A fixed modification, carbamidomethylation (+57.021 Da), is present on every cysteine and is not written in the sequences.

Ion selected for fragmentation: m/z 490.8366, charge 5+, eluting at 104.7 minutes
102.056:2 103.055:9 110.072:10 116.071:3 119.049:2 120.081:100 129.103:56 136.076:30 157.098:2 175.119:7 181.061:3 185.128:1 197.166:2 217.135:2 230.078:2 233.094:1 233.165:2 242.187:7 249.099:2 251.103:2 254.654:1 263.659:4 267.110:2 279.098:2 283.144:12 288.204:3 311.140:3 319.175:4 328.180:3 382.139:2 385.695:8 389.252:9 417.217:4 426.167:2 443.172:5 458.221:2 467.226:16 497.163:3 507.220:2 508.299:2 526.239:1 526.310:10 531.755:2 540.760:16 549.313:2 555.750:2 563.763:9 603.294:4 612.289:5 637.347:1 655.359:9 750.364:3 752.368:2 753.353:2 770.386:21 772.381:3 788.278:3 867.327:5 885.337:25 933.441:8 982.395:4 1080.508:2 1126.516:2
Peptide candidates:
  LKPSGFHEDDPFFYDEHTLR (confidence 0.99)
Modifications: none
Molecular formula: C113H156N28O34
Precursor mass error: +5.2 ppm
Intensity explained: 69%
Bond coverage: 11 of 19
Protein: FXYD domain-containing ion transport regulator 5 (FXYD5, Q96DB9)
Order not fixed by the main ion series: L1-K2, P3-D10
Annotation: {"y(1)": 175.119, "y(2)": 288.204, "y(3)": 389.252, "y(4)": 526.310, "y(4)++": 263.659, "y(5)": 655.359, "y(5)++": 328.180, "y(6)": 770.386, "y(6)++": 385.695, "y(7)": 933.441, "y(7)++": 467.226, "y(8)": 1080.508, "y(8)++": 540.760, "b(2)": 242.187, "b(10)": 1126.516, "b(10)++": 563.763, "b(11)++": 612.289, "y(4)-H2O": 508.299, "y(4)-H2O++": 254.654, "y(5)-H2O": 637.347, "y(5)-H2O++": 319.175, "y(6)-H2O": 752.368, "y(6)-NH3": 753.353, "y(7)-H2O++": 458.221, "y(8)-H2O++": 531.755, "internal HE-H2O": 249.099, "internal YD-CO": 251.103, "internal HE": 267.110, "internal YD": 279.098, "internal FY-CO": 283.144, "internal FY": 311.140, "internal HED": 382.139, "internal FYD": 426.167, "internal HEDD": 497.163, "internal PSGFH": 526.239, "imm. E": 102.056, "imm. H": 110.072, "imm. F": 120.081, "imm. Y": 136.076}

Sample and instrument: The sample was obtained from Homo sapiens. The sample: material: cultured cells; method: SILAC triplex (light, medium, heavy), Q Exactive HCD DDA; mixed cell types: embryonic stem cells, embryonic stem cell-derived MSC, bone marrow-derived MSC; extract: nuclear protein fraction; fraction: 3. The technique used to fragment the peptides was HCD.